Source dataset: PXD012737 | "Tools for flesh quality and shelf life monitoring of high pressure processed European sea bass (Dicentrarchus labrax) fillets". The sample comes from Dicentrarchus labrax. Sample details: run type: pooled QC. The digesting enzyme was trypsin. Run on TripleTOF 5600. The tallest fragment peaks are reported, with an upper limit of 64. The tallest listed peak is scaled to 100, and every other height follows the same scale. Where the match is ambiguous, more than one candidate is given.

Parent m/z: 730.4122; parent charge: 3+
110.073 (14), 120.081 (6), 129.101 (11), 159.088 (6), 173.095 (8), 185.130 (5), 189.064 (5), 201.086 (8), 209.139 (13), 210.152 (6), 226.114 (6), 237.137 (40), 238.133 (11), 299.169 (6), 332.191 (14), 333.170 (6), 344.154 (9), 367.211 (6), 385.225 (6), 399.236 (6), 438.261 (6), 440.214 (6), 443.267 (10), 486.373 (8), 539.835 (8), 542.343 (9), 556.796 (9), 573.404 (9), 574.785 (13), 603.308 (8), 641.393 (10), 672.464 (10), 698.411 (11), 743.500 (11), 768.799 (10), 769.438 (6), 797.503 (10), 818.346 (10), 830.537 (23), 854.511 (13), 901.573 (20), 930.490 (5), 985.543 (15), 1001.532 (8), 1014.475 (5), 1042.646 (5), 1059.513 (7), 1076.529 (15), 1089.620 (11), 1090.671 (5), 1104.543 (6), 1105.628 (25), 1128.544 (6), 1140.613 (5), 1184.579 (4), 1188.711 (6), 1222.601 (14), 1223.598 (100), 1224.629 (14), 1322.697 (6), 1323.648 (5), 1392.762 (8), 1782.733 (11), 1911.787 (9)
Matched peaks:
129.101,y1-H2O
226.114,b2-NH3
443.267,b4
486.373,y4
573.404,y5
641.393,b6
672.464,y6
698.411,b7
743.500,y7
797.503,b8
830.537,y8
854.511,b9
901.573,y9
985.543,b10
1105.628,y11
1392.762,y14
What it could be: {"NKVTVVGVGMVGM[+15.9949]ASAVSILLK": 0.65, "NKVTVVGVGM[+15.9949]VGMASAVSILLK": 0.25}
Species: Dicentrarchus labrax